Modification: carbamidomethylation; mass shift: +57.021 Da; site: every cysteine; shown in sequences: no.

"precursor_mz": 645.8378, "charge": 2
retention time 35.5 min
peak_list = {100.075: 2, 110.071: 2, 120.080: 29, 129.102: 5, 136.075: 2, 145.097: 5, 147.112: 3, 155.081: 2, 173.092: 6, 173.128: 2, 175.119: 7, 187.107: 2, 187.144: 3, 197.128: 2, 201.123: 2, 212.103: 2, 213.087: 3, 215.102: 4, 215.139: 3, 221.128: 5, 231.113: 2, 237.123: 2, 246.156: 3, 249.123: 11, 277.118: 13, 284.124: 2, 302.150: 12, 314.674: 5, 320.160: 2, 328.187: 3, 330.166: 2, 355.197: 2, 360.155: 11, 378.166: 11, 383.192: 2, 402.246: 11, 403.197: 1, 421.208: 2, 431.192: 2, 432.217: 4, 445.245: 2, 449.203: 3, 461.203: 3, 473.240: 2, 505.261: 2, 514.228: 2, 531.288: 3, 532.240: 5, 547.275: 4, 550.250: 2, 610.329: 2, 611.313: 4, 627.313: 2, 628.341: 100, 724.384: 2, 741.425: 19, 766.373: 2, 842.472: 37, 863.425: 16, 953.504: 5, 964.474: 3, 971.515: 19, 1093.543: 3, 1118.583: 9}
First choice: ATFETLPEGVAR [99%]
Modifications: none | Chemical formula: C57H91N15O19 | Calculated mass: 1289.6616 Da | Intensity explained: 81% | Protein match: Pyrophosphate--fructose 6-phosphate 1-phosphotransferase (pfp, A0A2M8TLD3) | Residues: 356-367 | Residues the ladder does not order: A1-T2, G9-V10
What each peak is:
- 175.119: y1 +R
- 246.156: y2 +A
- 402.246: y4 +GV
- 531.288: y5 +E
- 628.341: y6 +P
- 314.674: y6²⁺
- 741.425: y7 +L
- 842.472: y8 +T
- 971.515: y9 +E
- 1118.583: y10 +F
- 173.092: b2 +AT
- 320.160: b3 +F
- 449.203: b4 +E
- 550.250: b5 +T
- 611.313: y6-NH3
- 953.504: y9-H2O
- 155.081: b2-H2O
- 302.150: b3-H2O
- 431.192: b4-H2O
- 532.240: b5-H2O
- 145.097: a2
- 421.208: a4
- 187.144: int. TL-CO
- 197.128: int. TL-H2O
- 215.139: int. TL
- 221.128: int. TF-CO
- 231.113: int. TF-H2O
- 249.123: int. TF
- 277.118: int. FE
- 284.124: int. PEG
- 360.155: int. TFE-H2O
- 378.166: int. TFE
- 383.192: int. PEGV
- 120.080: imm(F)
Likely also present: VDLTPNFTQEK (2+), giving y1 147.112, b2 215.102, b3 328.187, y4 505.261, y6 766.373, y7 863.425, y8 964.474

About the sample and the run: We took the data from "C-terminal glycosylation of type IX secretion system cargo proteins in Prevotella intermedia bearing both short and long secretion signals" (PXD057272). Species: Prevotella intermedia ATCC 25611 = DSM 20706. Cleaved with trypsin. Source instrument: Orbitrap Fusion Lumos.